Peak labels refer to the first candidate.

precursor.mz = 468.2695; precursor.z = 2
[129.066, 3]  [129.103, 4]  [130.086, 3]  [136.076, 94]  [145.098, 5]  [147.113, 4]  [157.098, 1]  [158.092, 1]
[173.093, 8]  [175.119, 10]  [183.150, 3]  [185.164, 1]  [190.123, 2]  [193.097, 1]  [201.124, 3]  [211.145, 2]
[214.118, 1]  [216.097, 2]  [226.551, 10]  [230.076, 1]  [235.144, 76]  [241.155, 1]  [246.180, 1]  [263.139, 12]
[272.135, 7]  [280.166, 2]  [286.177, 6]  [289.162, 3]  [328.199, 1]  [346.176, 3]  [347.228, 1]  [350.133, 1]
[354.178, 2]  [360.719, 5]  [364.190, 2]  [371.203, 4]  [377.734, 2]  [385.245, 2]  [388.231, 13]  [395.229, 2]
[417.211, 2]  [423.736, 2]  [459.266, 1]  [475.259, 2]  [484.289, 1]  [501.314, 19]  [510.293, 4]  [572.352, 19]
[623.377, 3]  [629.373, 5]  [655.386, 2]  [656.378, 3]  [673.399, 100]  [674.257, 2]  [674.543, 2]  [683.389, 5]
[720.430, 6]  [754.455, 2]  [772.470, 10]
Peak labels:
175.119	y_1+
289.162	y_2+
388.231	y_3+
501.314	y_4+
572.352	y_5+
673.399	y_6+
772.470	y_7+
263.139	b_2+
364.190	b_3+
158.092	y_1-NH3+
272.135	y_2-NH3+
371.203	y_3-NH3+
484.289	y_4-NH3+
655.386	y_6-H2O+
656.378	y_6-NH3+
328.199	y_6-H2O++
754.455	y_7-H2O+
377.734	y_7-H2O++
346.176	b_3-H2O+
417.211	b_4-H2O+
235.144	a_2+
459.266	parent-H2O++
145.098	internal TA-CO
173.093	internal TA
201.124	internal VT
214.118	internal VN
286.177	internal TAI
385.245	internal VTAI
136.076	imm. Y
Top hit: YVTAIVNR 99%
Molecular formula: C42H70N12O12; Calculated monoisotopic mass: 934.5236 Da; Precursor mass error: +0.9 ppm; Backbone bonds with an ion: 7 of 7; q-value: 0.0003; Measured neutral mass: 934.524 Da; Order taken from the database: none

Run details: Organism(s): Fomitopsis pinicola. Digestion enzyme: trypsin. MS used: Orbitrap Exploris 480.